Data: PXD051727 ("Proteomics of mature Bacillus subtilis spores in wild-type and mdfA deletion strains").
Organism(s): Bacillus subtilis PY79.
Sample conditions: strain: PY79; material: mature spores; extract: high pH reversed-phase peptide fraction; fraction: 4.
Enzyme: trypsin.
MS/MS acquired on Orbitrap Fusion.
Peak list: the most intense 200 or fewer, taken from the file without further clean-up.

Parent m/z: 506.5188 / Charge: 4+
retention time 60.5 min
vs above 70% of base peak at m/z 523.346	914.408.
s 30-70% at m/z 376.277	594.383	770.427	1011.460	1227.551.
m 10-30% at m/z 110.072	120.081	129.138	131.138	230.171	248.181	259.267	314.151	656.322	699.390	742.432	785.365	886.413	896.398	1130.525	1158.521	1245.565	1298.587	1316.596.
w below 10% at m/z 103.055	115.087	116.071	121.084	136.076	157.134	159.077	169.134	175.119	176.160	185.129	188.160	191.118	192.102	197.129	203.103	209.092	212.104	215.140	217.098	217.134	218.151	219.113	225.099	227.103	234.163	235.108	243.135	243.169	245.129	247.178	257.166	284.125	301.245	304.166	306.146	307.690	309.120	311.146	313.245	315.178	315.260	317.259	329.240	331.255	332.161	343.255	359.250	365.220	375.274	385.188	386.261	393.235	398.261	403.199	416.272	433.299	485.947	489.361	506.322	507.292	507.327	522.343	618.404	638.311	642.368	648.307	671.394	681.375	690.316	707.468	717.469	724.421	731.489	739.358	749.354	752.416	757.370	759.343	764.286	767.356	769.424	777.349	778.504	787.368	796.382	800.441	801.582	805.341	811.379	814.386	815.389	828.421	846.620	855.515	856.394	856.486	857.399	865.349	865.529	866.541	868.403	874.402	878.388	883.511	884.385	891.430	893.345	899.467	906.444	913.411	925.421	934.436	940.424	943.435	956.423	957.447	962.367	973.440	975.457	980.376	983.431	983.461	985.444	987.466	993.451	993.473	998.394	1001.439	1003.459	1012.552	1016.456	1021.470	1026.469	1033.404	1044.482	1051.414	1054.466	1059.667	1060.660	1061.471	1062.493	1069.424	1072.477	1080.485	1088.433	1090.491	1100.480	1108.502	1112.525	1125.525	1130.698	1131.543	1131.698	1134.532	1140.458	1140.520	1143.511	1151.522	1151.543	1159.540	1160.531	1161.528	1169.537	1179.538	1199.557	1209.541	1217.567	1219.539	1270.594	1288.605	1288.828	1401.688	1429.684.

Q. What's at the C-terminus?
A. Residue: lysine (K).

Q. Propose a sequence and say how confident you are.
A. (tmt)-HSSDEEPFSALAFK(tmt) (99%)

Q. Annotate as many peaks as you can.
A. 110.072 imm. H, 120.081 imm. F, 121.084 imm. F 13C, 129.138 tag reporter, 131.138 tag reporter, 157.134 internal AL-CO, 159.077 internal SA, 185.129 internal AL, 191.118 internal AF-CO, 209.092 internal EP-H2O, 217.098 internal FS-H2O, 217.134 internal PF-CO, 219.113 internal AF, 227.103 internal EP, 230.171 whole tag, 235.108 internal FS, 245.129 internal PF, 306.146 internal FSA, 314.151 internal PFS-H2O, 332.161 internal PFS, 359.250 y1-NH3, 376.277 y1, 403.199 internal PFSA, 523.346 y2, 594.383 y3, 638.311 b4-H2O, 656.322 b4, 707.468 y4, 757.370 a5, 767.356 b5-H2O, 778.504 y5, 785.365 b5, 865.529 y6, 886.413 a6, 896.398 b6-H2O, 914.408 b6, 983.461 a7, 993.451 b7-H2O, 1011.460 b7, 1140.520 b8-H2O, 1158.521 b8, 1217.567 a9, 1227.551 b9-H2O, 1245.565 b9, 1288.605 a10, 1298.587 b10-H2O, 1316.596 b10, 1401.688 a11, 1429.684 b11

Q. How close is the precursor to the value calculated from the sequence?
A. The error is -0.2 ppm relative to the theoretical m/z of 506.5189.